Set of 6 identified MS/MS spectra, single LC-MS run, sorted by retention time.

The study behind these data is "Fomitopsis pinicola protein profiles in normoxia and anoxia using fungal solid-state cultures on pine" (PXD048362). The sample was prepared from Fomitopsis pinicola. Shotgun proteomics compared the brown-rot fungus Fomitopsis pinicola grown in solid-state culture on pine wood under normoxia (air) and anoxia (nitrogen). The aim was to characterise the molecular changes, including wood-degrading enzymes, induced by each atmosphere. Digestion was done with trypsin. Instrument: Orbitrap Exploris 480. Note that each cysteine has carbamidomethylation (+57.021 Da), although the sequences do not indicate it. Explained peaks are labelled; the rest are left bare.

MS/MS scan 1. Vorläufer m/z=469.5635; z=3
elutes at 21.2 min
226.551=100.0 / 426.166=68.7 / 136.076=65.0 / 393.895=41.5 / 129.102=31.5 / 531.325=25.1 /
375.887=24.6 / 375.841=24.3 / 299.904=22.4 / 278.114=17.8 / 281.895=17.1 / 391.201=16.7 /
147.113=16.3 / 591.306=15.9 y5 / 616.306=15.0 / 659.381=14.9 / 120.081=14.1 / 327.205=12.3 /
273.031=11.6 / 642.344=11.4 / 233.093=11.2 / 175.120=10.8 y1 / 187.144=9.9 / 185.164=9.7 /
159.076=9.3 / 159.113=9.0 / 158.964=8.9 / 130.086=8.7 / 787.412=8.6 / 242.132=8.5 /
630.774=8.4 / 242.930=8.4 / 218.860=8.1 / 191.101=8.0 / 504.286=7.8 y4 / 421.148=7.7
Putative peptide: KGEDESVASDITR
Probability correct: 90%
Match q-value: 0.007; Source protein: SCD domain-containing protein (FOMPIDRAFT_1116844, S8EG01); Precursor neutral mass: 1405.669 Da

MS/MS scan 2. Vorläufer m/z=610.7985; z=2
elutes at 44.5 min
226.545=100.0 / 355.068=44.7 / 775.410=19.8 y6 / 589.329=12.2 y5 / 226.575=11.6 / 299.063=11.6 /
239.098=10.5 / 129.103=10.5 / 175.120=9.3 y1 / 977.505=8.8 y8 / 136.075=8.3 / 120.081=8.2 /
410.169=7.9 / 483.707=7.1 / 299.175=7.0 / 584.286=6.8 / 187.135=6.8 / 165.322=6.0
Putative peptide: ENTTWSEVVR
Probability correct: 90%
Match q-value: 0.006; Source protein: Dihydroorotate dehydrogenase (quinone), mitochondrial (FOMPIDRAFT_1023363, S8EDI6); Precursor neutral mass: 1219.582 Da

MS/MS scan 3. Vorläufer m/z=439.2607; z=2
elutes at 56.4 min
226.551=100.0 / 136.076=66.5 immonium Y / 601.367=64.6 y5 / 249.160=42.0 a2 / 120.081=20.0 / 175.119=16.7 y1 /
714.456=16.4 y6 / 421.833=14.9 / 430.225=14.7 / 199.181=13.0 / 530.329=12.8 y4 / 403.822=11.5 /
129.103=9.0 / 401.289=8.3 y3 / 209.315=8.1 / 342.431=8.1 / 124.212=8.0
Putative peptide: YLAELLR
Probability correct: 99%
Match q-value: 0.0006; Source protein: Actin-like ATPase domain-containing protein (FOMPIDRAFT_1036486, S8FRN3); Precursor neutral mass: 876.507 Da

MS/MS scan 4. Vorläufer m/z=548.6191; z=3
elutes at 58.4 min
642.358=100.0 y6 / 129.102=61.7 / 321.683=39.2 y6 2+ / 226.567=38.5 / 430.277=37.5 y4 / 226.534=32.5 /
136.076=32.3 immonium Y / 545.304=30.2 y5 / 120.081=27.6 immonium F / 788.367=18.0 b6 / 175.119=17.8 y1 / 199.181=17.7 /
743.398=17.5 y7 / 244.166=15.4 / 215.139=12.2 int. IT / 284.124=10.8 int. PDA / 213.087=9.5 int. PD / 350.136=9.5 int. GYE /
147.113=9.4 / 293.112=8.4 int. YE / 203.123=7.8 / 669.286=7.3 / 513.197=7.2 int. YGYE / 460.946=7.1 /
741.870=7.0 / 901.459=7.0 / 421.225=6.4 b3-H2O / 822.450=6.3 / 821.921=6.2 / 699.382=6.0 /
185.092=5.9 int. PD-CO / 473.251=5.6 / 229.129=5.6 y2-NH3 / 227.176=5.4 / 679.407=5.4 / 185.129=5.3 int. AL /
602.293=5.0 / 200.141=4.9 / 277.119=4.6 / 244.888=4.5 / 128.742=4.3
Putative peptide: FKYGYEITPDALAR
Probability correct: 90%
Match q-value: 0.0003; Precursor neutral mass: 1642.835 Da

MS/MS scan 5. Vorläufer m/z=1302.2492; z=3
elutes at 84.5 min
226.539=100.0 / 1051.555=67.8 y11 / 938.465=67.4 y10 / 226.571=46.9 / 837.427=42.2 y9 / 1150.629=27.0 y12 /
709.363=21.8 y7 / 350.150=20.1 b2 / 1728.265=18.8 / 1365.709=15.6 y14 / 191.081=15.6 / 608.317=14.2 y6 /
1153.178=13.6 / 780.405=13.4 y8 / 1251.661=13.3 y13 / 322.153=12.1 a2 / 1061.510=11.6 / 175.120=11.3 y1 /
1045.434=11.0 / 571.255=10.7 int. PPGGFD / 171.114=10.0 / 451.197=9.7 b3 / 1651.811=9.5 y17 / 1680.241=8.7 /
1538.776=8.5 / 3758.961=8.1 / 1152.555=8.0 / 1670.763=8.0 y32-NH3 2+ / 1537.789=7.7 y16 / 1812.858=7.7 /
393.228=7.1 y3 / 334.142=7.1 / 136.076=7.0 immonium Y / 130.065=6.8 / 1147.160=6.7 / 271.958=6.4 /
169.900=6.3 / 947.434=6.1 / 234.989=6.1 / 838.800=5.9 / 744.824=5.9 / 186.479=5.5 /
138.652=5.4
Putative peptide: YWTPPGGFDKFSQSTFSCCNGDNTVLTGATGGTAFR
Probability correct: 90%
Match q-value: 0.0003; Source protein: Uncharacterized protein (FOMPIDRAFT_1023367, S8EDJ6); Precursor neutral mass: 3903.726 Da

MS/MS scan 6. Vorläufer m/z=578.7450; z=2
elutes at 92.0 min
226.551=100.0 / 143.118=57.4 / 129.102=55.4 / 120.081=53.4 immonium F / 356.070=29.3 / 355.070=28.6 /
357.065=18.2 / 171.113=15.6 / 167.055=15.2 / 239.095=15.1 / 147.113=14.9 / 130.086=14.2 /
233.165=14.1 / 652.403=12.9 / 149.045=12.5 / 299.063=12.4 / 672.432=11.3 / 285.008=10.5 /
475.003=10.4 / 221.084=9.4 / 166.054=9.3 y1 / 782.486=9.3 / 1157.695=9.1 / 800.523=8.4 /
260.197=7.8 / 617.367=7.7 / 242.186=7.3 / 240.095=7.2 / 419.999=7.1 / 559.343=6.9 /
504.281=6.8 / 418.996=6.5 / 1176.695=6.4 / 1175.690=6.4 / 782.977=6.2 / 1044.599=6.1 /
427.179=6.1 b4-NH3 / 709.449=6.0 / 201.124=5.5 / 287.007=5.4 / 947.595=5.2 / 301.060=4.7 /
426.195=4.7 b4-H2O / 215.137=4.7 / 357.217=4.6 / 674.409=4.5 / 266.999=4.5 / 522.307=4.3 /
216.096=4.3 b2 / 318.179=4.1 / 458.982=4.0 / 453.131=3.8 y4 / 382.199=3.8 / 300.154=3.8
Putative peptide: QSIDIFGDDM[Oxidation]
Probability correct: 90%
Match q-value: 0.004; Source protein: Arabinogalactan endo-beta-1,4-galactanase (FOMPIDRAFT_85818, S8DTT3); Precursor neutral mass: 1155.475 Da
Probably mixed in: AVFLKDLFKLEGLLK [z=3] - y1 = 147.113, b2 = 171.113, y2 = 260.197, b3 = 318.179, y5 = 559.343, y6 = 672.432, y7 = 800.523, y8 = 947.595